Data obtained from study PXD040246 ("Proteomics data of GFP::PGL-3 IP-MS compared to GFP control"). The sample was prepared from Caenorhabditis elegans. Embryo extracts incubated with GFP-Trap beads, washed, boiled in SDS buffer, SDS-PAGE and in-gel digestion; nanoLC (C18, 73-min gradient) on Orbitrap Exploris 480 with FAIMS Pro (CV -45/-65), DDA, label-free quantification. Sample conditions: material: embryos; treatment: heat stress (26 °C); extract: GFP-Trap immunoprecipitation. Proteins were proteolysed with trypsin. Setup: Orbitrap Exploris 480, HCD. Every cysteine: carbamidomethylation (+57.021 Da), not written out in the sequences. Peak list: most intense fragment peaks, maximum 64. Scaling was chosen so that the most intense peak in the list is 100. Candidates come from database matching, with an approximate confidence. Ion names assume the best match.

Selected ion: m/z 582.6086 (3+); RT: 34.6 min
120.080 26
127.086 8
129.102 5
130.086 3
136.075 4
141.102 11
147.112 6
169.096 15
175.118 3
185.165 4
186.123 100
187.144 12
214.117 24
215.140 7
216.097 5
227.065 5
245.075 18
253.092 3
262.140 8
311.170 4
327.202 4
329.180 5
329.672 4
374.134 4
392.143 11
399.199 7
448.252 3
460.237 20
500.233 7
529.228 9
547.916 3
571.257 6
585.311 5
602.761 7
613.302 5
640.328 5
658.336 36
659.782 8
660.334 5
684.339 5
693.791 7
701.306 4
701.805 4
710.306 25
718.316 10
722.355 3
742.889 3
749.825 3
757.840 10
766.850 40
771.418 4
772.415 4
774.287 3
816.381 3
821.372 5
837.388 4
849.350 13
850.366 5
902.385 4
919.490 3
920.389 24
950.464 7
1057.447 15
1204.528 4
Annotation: y(1) = 147.112; y(2) = 262.140; y(3) = 399.199; y(6) = 718.316; y(7) = 849.350; y(8) = 920.389; y(9) = 1057.447; y(9)²⁺ = 529.228; y(10) = 1204.528; y(10)²⁺ = 602.761; y(11)²⁺ = 659.782; y(12)²⁺ = 710.306; y(13)²⁺ = 766.850; y(14)²⁺ = 816.381; b(2) = 214.117; b(3) = 327.202; y(1)-H2O = 129.102; y(1)-NH3 = 130.086; y(8)-H2O = 902.385; y(12)-H2O²⁺ = 701.306; y(13)-H2O²⁺ = 757.840; a(2) = 186.123; int. TN = 216.097; int. HD = 253.092; int. LTN-H2O = 311.170; int. LTN = 329.180; Imm-F = 120.080; y(12)-H2O²⁺ M+1 = 701.805
Putative IDs:
  NVLTNFHAMSMTHDK (99%)
Mods: none
Molecular formula: C74H116N22O23S2
Mass error: +0.8 ppm
Explained intensity: 60%
Bonds covered: 12 of 14
Source protein: Small ribosomal subunit protein eS1 (rps-3A, P48154)
Residues: 93-107
Organism: Caenorhabditis elegans